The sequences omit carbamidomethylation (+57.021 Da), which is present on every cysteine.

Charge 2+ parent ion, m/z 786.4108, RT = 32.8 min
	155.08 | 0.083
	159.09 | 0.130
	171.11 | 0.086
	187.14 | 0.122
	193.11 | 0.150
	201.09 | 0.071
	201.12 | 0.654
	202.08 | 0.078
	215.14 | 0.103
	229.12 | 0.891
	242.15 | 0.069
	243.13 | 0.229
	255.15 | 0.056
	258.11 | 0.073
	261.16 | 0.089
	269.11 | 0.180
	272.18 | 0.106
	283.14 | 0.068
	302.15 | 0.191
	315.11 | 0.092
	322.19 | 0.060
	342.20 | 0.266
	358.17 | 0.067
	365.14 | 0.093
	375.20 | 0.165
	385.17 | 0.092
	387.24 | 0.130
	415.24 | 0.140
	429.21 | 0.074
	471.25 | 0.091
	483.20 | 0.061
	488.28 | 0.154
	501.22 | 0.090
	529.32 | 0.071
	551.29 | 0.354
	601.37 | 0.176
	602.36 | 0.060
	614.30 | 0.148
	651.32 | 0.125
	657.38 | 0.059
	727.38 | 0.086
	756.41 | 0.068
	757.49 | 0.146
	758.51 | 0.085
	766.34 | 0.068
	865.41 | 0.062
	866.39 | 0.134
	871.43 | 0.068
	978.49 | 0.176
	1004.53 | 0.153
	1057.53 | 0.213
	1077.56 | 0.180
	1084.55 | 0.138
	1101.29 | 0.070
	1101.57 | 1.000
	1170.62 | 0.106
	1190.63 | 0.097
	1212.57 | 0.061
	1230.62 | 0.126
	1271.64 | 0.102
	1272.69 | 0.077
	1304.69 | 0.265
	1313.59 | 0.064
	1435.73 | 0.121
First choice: DLLEPGCSVLLNNK
Chance of being right: 0.99
Elemental formula: C67H114N18O23S
Theoretical neutral mass: 1570.8025 Da
Mass error: +2.9 ppm
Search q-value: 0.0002
Order not shown by the fragments: D1-L2, G6-V9, N13-K14
Peak labels:
	155.08 | 0.083 = int PG
	159.09 | 0.130 = ?
	171.11 | 0.086 = ?
	187.14 | 0.122 = ?
	193.11 | 0.150 = ?
	201.09 | 0.071 = ?
	201.12 | 0.654 = a(2)
	202.08 | 0.078 = ?
	215.14 | 0.103 = int LE-28
	229.12 | 0.891 = b(2)
	242.15 | 0.069 = ?
	243.13 | 0.229 = int LE
	255.15 | 0.056 = ?
	258.11 | 0.073 = ?
	261.16 | 0.089 = y(2)
	269.11 | 0.180 = ?
	272.18 | 0.106 = ?
	283.14 | 0.068 = ?
	302.15 | 0.191 = ?
	315.11 | 0.092 = int PGC
	322.19 | 0.060 = ?
	342.20 | 0.266 = b(3)
	358.17 | 0.067 = y(3)-17
	365.14 | 0.093 = ?
	375.20 | 0.165 = y(3)
	385.17 | 0.092 = ?
	387.24 | 0.130 = ?
	415.24 | 0.140 = ?
	429.21 | 0.074 = ?
	471.25 | 0.091 = b(4)
	483.20 | 0.061 = ?
	488.28 | 0.154 = y(4)
	501.22 | 0.090 = int PGCSV
	529.32 | 0.071 = ?
	551.29 | 0.354 = y(10)^2+
	601.37 | 0.176 = y(5)
	602.36 | 0.060 = ?
	614.30 | 0.148 = int PGCSVL
	651.32 | 0.125 = ?
	657.38 | 0.059 = ?
	727.38 | 0.086 = ?
	756.41 | 0.068 = ?
	757.49 | 0.146 = ?
	758.51 | 0.085 = ?
	766.34 | 0.068 = ?
	865.41 | 0.062 = ?
	866.39 | 0.134 = ?
	871.43 | 0.068 = ?
	978.49 | 0.176 = ?
	1004.53 | 0.153 = y(9)
	1057.53 | 0.213 = ?
	1077.56 | 0.180 = ?
	1084.55 | 0.138 = b(10)
	1101.29 | 0.070 = ?
	1101.57 | 1.000 = y(10)
	1170.62 | 0.106 = ?
	1190.63 | 0.097 = ?
	1212.57 | 0.061 = ?
	1230.62 | 0.126 = y(11)
	1271.64 | 0.102 = ?
	1272.69 | 0.077 = ?
	1304.69 | 0.265 = ?
	1313.59 | 0.064 = ?
	1435.73 | 0.121 = ?

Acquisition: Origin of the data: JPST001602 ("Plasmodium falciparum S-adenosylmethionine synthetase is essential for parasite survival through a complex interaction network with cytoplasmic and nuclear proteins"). Sample conditions: organism: Plasmodium falciparum; strain: NF54; extract: streptavidin pull-down of biotinylated proteins; method: nanoLC-MS/MS Orbitrap Exploris 480 DDA positive mode. Protein digestion was performed with trypsin. Peptides were fragmented with HCD.